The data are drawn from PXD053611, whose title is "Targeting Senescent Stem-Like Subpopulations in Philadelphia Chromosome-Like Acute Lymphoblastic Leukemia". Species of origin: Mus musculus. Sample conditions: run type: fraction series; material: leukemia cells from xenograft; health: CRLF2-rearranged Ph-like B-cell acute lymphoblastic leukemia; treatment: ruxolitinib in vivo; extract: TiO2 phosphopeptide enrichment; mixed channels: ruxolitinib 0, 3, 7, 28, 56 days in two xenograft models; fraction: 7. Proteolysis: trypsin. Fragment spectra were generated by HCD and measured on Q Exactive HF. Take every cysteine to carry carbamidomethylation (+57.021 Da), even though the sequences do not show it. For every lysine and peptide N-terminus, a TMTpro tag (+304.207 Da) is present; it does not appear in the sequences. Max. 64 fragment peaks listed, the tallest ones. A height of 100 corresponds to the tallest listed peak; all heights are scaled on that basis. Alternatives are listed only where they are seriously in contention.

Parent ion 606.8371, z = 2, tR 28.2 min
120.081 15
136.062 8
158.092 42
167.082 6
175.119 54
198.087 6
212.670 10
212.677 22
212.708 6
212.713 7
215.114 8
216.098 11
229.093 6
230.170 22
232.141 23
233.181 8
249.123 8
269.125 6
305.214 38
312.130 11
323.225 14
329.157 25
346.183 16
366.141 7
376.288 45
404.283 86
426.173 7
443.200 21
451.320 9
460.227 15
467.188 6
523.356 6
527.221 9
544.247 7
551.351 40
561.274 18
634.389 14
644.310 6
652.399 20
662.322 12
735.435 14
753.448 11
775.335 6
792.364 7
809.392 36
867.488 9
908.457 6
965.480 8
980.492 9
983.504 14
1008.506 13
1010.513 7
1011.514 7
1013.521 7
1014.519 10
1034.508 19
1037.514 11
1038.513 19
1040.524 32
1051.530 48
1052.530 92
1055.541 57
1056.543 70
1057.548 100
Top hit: VFTTNNGR
Assignment confidence: 0.99
Runners-up: -
PTMs: only the fixed ones
Error: +1.1 ppm
Explained intensity: 47%
Bond coverage: 7 of 7
Precursor neutral mass: 1211.660 Da
Peak labels: 404.283 (b1), 175.119 (y1), 376.288 (a1), 158.092 (y1-NH3), 551.351 (b2), 305.214 (cleaved tag), 809.392 (y7), 329.157 (y3-NH3), 232.141 (y2), 443.200 (y4-NH3), 652.399 (b3), 561.274 (y5), 346.183 (y3), 460.227 (y4), 120.081 (Imm-F), 735.435 (b4-H2O), 634.389 (b3-H2O), 662.322 (y6), 216.098 (int TN), 753.448 (b4), 867.488 (b5), 215.114 (y2-NH3), 249.123 (int FT), 544.247 (y5-NH3), 792.364 (y7-NH3), 229.093 (int NN), 644.310 (y6-H2O), 523.356 (a2), 198.087 (int TN-H2O)